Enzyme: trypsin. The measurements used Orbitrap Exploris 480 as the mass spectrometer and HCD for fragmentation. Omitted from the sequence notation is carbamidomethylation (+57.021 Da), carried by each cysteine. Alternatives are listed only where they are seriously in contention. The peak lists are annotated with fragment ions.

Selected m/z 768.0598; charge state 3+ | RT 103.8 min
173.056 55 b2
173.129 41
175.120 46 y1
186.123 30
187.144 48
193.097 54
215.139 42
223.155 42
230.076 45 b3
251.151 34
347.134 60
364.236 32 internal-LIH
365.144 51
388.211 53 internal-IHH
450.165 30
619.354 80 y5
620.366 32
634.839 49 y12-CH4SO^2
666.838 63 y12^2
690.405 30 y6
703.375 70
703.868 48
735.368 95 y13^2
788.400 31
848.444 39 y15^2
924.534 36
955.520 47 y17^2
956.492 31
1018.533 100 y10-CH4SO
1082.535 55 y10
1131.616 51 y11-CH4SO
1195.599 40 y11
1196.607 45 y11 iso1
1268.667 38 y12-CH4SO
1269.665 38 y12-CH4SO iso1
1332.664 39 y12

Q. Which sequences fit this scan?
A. GDGYTILIHHIGM(+15.99)STAPALYR
Match probability: 0.99

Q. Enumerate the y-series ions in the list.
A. y1, y5, y6, y10, y11, y12, y13, y15 and y17.